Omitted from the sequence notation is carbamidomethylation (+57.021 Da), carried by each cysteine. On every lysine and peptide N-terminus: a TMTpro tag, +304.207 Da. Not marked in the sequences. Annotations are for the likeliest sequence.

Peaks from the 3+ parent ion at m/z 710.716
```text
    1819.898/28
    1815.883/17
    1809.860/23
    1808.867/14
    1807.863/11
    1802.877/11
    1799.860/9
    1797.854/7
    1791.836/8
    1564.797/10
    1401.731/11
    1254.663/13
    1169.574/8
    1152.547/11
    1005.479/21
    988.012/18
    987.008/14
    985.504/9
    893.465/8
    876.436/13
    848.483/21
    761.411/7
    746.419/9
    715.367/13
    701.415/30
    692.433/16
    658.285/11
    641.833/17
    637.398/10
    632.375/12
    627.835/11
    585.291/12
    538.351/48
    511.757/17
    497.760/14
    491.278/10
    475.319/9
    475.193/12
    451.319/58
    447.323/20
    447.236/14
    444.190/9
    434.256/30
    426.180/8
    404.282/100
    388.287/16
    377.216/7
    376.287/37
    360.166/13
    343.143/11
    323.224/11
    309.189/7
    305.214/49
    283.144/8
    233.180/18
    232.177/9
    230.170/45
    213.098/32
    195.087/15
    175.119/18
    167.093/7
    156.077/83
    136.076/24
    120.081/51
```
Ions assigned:
451.319: y1 +K
538.351: y2 +S
701.415: y3 +Y
848.483: y4 +F
434.256: b1 +E
893.465: b5
447.236: b5^2
511.757: b6^2 +E
1169.574: b7 +F
585.291: b7^2
641.833: b8^2 +I
715.367: b9^2 +F
761.411: b4-17
876.436: b5-17
1005.479: b6-17
1152.547: b7-17
120.081: Imm-F
136.076: Imm-Y
305.214: intact tag
Peptide call: ETSRDEFIFYSK, high
Modified residues: only the fixed ones | Molecular formula: C85[13C]14H150N18[15N]4O29 | Theoretical neutral mass: 2129.1290 Da | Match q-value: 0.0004 | Measured neutral mass: 2129.126 Da | Order not shown by the fragments: T2-D5

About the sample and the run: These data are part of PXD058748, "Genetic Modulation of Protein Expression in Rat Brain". The sample derives from Rattus norvegicus. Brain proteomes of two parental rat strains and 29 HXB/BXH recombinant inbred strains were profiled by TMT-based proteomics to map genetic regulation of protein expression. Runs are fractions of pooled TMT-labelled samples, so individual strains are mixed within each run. Experimental condition: material: whole brain. Digestion of the proteins employed trypsin. Fragmentation: HCD; instrument: Orbitrap Fusion.